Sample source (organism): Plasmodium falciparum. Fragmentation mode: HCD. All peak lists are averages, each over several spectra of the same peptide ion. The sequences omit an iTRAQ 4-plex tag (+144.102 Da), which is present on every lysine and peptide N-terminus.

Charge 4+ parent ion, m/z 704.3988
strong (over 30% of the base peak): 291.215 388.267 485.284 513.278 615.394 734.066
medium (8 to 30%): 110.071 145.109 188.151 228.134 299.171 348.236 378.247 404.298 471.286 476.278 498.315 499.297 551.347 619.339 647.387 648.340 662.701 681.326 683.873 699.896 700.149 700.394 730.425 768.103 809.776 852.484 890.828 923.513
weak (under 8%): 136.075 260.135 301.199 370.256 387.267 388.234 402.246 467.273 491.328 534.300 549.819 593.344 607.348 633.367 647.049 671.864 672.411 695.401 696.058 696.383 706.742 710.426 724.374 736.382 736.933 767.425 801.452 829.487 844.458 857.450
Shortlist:
1. DGPVPSKPFEEIEKVDVQPK 0.99
PTMs: only the fixed ones
Molecular formula: C117[13C]12H208N28[15N]4O37
Cleavages seen: 13 of 19
Fragment annotation:
145.109  whole tag
228.134  VQ internal
260.135  b1
291.215  y1
370.256  y2-H2O
388.267  y2
402.246  EK internal
476.278  b7-H2O++
485.284  b7++
498.315  y3-H2O
499.297  y3-NH3
513.278  b4
551.347  y7++
607.348  b9++
615.394  y4
662.701  b14+++
671.864  b10++
672.411  y9++
699.896  prec-H2O++++
700.149  prec-NH3++++
700.394  prec-NH3++++ iso1
706.742  y14+++
730.425  y5
734.066  b16+++
736.382  b11++
736.933  y10++
768.103  y16+++
801.452  y11++
809.776  b18+++
829.487  y6
852.484  y19+++
857.450  b13++
923.513  y13++